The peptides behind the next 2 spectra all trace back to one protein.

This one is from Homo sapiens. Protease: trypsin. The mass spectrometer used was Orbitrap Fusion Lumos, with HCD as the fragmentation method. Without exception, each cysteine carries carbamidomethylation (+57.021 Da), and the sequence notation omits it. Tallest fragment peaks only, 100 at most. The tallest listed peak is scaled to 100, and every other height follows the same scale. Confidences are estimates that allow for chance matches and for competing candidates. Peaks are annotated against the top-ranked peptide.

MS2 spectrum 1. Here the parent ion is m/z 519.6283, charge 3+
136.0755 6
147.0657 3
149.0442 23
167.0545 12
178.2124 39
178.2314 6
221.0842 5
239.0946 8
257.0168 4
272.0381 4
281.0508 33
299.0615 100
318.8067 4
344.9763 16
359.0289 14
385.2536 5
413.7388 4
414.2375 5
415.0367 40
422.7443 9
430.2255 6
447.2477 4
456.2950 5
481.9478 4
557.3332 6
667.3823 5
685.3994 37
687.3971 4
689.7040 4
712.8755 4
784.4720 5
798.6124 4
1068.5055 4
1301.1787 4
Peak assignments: 685.3994 is y7+; 557.3332 is y5+; 430.2255 is b3+; 385.2536 is y3+; 784.4720 is y8+; 456.2950 is y4+; 667.3823 is y7-H2O+
Shortlist: {"RLCK[GG]TVGATALPR": "near certain"}

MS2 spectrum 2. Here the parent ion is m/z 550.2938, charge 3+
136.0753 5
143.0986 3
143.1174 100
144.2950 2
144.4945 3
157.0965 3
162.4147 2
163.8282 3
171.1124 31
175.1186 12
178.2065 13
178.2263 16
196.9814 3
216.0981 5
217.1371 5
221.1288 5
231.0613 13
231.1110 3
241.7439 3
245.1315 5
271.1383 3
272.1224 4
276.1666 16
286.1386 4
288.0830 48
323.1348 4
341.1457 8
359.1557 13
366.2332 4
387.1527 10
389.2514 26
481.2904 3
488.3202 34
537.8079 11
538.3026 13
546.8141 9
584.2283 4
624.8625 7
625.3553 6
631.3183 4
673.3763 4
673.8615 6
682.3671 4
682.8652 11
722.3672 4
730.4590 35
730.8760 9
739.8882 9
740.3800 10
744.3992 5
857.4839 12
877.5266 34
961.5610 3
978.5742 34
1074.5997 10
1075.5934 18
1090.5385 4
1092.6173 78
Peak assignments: 143.1174 is a2+; 1092.6173 is y8+; 288.0830 is internal-DDG; 730.4590 is y5+; 877.5266 is y6+; 978.5742 is y7+; 488.3202 is y4+; 171.1124 is b2+; 389.2514 is y3+; 1075.5934 is y8-NH3+; 276.1666 is y2+; 231.0613 is internal-DD; 538.3026 is y8-NH3++; 175.1186 is y1+; 537.8079 is y8-H2O++; 387.1527 is internal-VDDG; 1074.5997 is y8-H2O+; 546.8141 is y8++; 730.8760 is y12-H2O++; 739.8882 is y12++; 624.8625 is y10++; 673.8615 is y11-NH3++; 216.0981 is internal-NT; 272.1224 is internal-DGV; 682.3671 is y11++; 286.1386 is b3+; 673.3763 is y11-H2O++; 961.5610 is y7-NH3+; 271.1383 is internal-GVN; 157.0965 is internal-GV
Shortlist: {"AVDDGVNTFK[GG]VLTR": "near certain"}

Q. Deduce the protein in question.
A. T-complex protein 1 subunit theta (CCT8, P50990).

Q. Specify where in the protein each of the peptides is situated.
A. RLCKTVGATALPR (323-335), AVDDGVNTFKVLTR (391-404).

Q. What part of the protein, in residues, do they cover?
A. The coverage comes to 27 of 548 residues, or 5%.